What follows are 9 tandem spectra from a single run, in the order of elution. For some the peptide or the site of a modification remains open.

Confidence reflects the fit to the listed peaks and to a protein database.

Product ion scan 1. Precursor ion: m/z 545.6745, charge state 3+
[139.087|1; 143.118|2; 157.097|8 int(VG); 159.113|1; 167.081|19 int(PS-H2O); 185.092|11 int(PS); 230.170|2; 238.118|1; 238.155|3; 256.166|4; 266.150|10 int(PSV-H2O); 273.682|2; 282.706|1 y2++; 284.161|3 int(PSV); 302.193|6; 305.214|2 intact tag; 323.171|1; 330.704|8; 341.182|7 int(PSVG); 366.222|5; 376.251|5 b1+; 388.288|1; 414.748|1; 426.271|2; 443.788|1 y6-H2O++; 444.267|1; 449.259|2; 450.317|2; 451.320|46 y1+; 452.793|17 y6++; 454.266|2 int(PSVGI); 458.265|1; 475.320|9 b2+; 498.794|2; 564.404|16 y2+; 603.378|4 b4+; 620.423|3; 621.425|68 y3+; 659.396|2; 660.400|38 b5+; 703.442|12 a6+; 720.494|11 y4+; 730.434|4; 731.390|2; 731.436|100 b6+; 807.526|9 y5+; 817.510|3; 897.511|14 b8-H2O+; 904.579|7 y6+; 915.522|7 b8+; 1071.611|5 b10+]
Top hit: (tmtpro)-AVAGGAPSVGIK(tmtpro) (near certain, 99%)
Bonds covered: 10 of 11 | Source protein: Proteasome subunit alpha type-2 (Psma2, P49722)

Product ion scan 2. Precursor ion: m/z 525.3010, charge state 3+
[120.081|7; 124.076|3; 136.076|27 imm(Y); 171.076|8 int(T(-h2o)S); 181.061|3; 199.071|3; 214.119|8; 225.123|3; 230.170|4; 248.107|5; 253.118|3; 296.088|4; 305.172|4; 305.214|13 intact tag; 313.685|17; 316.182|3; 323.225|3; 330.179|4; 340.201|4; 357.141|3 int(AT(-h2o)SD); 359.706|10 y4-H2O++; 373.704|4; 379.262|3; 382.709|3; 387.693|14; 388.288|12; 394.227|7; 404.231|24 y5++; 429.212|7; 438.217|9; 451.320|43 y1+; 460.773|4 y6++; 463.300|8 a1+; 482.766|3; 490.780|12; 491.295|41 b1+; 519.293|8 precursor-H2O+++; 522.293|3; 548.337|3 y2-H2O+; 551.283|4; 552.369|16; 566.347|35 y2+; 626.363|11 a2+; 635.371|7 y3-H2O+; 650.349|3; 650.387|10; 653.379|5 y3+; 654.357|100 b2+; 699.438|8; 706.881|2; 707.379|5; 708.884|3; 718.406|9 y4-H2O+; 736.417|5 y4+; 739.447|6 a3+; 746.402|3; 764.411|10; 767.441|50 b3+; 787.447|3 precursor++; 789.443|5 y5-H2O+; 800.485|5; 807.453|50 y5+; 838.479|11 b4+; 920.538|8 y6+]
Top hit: (tmtpro)-WYLAT(-h2o)SDK(tmtpro) (very likely, 85%); else (tmtpro)-WYLATS(-h2o)DK(tmtpro) (long shot, 5%)
The fragments leave the site open.
Bonds covered: 7 of 7 | Source protein: AP-1 complex subunit sigma-1A (Ap1s1, P61967)

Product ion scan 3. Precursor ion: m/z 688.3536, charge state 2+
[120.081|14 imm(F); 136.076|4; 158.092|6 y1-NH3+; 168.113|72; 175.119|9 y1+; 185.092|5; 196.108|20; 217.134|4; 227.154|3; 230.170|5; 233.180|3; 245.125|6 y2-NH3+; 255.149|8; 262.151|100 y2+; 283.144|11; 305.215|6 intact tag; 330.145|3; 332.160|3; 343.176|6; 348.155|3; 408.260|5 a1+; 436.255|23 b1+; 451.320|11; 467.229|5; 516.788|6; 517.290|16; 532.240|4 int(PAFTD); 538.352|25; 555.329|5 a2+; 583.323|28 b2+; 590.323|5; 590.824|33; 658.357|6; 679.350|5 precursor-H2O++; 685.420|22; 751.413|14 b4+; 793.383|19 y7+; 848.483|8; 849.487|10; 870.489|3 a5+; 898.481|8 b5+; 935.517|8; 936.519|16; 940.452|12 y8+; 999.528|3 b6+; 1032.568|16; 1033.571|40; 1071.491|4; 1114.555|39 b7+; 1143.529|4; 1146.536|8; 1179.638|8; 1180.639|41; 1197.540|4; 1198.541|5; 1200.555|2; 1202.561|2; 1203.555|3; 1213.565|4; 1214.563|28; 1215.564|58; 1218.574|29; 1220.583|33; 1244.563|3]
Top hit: (tmtpro)-MFPAFTDSR (near certain, 99%)
Bonds covered: 7 of 8 | Source protein: Beta-soluble NSF attachment protein (Napb, P28663)

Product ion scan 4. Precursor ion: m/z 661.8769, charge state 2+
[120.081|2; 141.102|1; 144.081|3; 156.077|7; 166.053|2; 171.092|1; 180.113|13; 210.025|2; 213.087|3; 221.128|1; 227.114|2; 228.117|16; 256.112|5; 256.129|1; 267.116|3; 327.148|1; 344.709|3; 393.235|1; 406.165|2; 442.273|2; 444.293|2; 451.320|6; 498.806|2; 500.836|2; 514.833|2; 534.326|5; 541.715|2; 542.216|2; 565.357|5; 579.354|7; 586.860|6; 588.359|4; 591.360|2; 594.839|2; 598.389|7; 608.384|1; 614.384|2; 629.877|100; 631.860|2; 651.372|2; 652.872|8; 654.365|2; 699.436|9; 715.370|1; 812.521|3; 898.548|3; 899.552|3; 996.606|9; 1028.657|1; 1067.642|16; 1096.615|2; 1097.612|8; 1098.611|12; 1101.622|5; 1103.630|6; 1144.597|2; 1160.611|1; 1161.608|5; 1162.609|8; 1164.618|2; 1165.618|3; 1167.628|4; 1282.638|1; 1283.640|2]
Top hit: unknown

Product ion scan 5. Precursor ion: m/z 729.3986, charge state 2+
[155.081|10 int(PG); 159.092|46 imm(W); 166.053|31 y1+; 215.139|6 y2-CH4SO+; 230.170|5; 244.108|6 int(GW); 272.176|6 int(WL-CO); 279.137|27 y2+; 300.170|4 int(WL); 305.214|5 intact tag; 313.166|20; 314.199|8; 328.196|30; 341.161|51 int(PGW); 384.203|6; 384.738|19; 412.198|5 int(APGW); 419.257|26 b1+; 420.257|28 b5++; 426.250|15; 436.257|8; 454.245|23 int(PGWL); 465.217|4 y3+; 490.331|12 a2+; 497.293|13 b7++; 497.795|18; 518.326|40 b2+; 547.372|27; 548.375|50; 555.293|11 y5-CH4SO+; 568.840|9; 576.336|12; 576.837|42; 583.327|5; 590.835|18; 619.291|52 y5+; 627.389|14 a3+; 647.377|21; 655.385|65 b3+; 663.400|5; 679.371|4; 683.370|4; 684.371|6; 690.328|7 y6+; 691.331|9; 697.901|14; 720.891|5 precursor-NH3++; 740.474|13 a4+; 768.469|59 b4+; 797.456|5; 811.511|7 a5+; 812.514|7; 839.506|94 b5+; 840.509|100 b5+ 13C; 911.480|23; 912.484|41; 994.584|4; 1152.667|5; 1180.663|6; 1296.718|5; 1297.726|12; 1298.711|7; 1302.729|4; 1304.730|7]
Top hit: (tmtpro)-NVHLAPGWLM(ox) (near certain, 99%)
Bonds covered: 8 of 9 | Source protein: Cytoplasmic dynein 1 heavy chain 1 (Dync1h1, Q9JHU4)

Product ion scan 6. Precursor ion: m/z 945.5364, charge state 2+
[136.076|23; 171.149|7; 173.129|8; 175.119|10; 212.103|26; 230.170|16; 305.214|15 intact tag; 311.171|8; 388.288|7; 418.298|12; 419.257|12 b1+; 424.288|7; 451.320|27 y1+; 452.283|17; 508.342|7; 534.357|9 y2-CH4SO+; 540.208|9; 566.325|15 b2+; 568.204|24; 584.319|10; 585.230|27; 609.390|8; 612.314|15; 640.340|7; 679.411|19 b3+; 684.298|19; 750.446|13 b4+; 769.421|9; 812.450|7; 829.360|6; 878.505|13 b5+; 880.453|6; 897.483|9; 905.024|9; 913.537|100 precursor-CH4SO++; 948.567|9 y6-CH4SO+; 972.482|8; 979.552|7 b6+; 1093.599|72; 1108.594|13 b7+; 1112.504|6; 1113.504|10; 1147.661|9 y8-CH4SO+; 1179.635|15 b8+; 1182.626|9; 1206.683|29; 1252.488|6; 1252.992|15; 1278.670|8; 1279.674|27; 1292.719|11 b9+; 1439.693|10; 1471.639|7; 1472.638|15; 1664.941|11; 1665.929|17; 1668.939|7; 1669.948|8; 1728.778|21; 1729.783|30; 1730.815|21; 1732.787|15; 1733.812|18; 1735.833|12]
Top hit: (tmtpro)-NFLAQTEALM(ox)K(tmtpro) (very likely, 90%)
Bonds covered: 10 of 10

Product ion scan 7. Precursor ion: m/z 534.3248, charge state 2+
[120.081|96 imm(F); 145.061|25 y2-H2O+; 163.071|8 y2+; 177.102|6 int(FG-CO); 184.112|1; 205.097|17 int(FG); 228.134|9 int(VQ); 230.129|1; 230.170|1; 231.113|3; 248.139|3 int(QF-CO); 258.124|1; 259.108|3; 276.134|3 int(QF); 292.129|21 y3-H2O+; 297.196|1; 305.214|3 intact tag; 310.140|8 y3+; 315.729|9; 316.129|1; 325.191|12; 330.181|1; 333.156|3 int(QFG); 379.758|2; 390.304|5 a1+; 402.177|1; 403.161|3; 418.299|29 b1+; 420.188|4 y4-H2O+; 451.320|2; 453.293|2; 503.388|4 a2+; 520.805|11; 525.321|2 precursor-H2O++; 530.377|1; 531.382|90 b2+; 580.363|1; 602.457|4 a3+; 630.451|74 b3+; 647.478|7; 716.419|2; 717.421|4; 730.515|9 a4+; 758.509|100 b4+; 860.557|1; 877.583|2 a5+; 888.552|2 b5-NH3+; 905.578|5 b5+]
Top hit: (tmtpro)-LIVQFGS (very likely, 95%)
Bonds covered: 5 of 6 | Source protein: Tryptophan--tRNA ligase, cytoplasmic (Wars1, P32921)

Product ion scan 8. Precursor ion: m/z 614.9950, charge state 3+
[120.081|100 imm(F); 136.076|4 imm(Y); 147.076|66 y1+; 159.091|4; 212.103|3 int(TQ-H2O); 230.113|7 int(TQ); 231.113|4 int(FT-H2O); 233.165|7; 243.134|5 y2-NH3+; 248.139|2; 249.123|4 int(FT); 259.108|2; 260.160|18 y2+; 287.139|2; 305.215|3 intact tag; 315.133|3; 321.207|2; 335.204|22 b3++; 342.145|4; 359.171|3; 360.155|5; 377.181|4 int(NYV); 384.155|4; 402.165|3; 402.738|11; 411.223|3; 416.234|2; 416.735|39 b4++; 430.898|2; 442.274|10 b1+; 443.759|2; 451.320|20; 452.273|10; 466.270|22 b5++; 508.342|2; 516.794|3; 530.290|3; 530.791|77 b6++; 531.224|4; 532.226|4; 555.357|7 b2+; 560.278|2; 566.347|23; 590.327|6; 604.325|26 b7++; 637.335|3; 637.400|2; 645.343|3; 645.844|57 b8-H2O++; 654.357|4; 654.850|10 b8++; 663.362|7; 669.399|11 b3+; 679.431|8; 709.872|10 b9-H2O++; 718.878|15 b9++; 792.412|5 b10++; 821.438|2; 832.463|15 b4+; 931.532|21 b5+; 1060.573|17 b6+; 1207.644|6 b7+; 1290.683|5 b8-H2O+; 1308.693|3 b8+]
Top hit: (tmtpro)-HLNYVEFTQFLQ (near certain, 99%)
Bonds covered: 11 of 11 | Source protein: Electrogenic aspartate/glutamate antiporter SLC25A12, mitochondrial (Slc25a12, Q8BH59)

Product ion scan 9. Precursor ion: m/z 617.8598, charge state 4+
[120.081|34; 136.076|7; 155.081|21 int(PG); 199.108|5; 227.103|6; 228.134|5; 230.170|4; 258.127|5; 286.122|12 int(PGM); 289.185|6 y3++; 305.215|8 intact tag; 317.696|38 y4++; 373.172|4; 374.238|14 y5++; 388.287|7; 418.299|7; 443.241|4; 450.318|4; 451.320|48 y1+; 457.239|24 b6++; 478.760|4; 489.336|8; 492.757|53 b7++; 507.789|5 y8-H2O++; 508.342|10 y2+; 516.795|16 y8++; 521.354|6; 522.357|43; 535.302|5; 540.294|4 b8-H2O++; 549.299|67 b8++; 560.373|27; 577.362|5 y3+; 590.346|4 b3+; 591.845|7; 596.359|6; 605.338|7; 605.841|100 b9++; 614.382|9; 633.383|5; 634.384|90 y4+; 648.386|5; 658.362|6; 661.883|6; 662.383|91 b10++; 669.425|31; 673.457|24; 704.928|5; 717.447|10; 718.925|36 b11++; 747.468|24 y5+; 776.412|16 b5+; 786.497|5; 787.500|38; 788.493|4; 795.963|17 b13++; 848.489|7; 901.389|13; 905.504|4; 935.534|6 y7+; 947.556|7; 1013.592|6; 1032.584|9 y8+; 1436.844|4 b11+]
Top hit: (tmtpro)-VGEGEHAILLLPGMLGS(-h2o)GK(tmtpro) (very likely, 90%)
Bonds covered: 15 of 18 | Source protein: Serine hydrolase BPHL (Bphl, Q8R164)

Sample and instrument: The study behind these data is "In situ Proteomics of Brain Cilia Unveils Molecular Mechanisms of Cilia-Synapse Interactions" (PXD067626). This sample is of Mus musculus origin. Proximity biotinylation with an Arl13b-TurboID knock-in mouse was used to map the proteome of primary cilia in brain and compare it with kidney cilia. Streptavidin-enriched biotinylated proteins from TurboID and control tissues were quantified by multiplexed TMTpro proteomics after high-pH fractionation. The sample: extract: streptavidin-enriched biotinylated proteins; fraction: fraction 9. The digestion used trypsin. Fragmentation was done with HCD.